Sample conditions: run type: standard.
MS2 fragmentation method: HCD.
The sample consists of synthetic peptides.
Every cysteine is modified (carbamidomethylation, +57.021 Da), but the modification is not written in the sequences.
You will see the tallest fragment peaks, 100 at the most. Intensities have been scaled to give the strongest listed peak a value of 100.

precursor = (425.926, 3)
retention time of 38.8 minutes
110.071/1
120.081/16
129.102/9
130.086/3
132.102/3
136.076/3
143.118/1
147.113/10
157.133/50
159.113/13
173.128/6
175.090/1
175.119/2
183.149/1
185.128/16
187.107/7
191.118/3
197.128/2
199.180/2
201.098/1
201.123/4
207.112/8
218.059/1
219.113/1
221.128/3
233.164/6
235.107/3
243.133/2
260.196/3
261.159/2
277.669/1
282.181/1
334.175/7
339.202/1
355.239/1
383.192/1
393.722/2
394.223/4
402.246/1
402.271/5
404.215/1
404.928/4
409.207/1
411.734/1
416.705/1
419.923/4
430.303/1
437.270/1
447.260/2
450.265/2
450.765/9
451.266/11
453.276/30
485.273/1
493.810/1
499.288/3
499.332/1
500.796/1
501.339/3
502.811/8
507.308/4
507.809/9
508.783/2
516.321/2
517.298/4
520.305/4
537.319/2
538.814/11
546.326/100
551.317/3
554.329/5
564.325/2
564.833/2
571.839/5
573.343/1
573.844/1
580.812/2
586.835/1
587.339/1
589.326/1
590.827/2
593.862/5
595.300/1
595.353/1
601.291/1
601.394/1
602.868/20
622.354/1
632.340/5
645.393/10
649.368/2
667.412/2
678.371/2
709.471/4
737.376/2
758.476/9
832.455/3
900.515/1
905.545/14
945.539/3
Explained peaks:
mz,ion
546.33,y10 2+
157.13,a2
453.28,y8 2+
602.87,y11 2+
120.08,immonium F
185.13,b2
905.55,y8
159.11,int(SV-CO)
645.39,y6
147.11,y1
129.10,y1-H2O
758.48,y7
502.81,y9 2+
187.11,int(SV)
334.18,int(SVF)
233.16,int(FI-CO)
173.13,int(LS-CO)
402.27,y4
593.86,y11-H2O 2+
517.30,y5
201.12,int(LS)
419.92,p-H2O 3+
499.29,y5-H2O
130.09,y1-NH3
260.20,y2
945.54,b9
447.26,int(LSVF)
537.32,y10-H2O 2+
261.16,int(FI)
402.25,y11 3+
493.81,y9-H2O 2+
Putative IDs:
1. ALSVFIKDAALK (secure, 99%)
PTMs: none
Chemical formula: C60H102N14O16
Matched intensity: 68%
Cleavages seen: 11 of 11